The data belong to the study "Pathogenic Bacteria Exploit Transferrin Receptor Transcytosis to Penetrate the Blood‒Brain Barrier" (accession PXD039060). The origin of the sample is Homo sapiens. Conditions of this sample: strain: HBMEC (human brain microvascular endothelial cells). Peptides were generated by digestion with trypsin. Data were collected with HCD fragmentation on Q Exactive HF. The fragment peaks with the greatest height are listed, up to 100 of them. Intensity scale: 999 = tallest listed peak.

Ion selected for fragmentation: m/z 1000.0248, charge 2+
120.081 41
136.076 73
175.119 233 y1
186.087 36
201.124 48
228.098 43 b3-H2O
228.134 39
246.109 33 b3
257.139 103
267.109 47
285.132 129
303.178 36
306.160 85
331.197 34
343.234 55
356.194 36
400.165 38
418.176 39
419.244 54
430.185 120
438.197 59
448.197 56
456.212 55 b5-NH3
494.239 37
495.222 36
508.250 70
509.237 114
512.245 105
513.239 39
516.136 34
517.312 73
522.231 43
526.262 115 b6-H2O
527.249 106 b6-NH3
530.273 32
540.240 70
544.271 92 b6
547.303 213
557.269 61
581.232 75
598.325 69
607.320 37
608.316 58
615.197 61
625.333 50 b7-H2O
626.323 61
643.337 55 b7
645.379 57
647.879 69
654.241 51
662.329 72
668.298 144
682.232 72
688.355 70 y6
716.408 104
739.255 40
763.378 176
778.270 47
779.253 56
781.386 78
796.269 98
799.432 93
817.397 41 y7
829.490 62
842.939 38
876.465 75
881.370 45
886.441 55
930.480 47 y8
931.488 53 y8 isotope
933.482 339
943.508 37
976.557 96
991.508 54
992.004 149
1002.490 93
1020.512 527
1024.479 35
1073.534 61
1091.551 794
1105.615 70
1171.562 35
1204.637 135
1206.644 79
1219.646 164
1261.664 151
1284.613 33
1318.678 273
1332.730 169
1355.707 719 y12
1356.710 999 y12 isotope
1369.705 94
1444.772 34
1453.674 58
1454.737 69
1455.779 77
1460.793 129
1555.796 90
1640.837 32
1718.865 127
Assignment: STGLNAVPSQILEGQWAAR isolated at M+1
Estimated confidence: 50%
Not ruled out: STGLNAVPSQ(deam)ILEGQWAAR 30%
The extra dalton could be deamidation or an isotope peak.
From protein: Integrin alpha-V (ITGAV, P06756)
Position in protein: 410-428
Organism: Homo sapiens
Precursor neutral mass: 1998.035 Da (M+1 peak)